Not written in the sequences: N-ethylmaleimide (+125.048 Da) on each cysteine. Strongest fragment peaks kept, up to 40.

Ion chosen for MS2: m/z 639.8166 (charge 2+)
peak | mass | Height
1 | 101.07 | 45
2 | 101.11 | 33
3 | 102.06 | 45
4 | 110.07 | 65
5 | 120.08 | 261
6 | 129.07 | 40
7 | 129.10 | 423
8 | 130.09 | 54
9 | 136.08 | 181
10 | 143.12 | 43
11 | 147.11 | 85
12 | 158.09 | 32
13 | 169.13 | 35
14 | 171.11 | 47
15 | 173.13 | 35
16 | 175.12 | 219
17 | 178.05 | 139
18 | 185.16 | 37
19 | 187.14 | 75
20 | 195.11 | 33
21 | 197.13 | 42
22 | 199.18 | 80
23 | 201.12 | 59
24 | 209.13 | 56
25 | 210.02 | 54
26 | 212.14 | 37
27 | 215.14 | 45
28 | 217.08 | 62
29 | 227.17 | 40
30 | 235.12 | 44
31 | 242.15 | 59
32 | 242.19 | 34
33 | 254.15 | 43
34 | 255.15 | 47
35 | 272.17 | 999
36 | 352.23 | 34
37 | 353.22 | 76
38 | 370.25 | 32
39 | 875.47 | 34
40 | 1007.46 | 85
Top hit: KLQFFCDPR (prob. 99%)
PTMs: only the fixed ones
Share of listed intensity explained: 50%
Protein: Acylglycerol kinase, mitochondrial (Agk, D3Z9L0)
Residues: 471-479
Measured neutral mass: 1277.619 Da
Fragment matches:
101.07 → immonium Q
101.11 → a(1)
120.08 → immonium F
158.09 → y(1)-NH3
175.12 → y(1)
242.15 → int LQ
242.19 → b(2)
255.15 → y(2)-NH3
272.17 → y(2)
352.23 → b(3)-H2O
353.22 → b(3)-NH3
370.25 → b(3)
1007.46 → b(7)

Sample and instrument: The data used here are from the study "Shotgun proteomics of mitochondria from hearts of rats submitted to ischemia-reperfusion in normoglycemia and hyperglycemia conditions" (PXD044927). This one is from Rattus norvegicus. Sample conditions: material: cardiac mitochondria; treatment: ex vivo ischemia-reperfusion; medium: hyperglycemic Krebs-Henseleit buffer. Digestion protease: trypsin. Spectra were acquired on Q Exactive HF.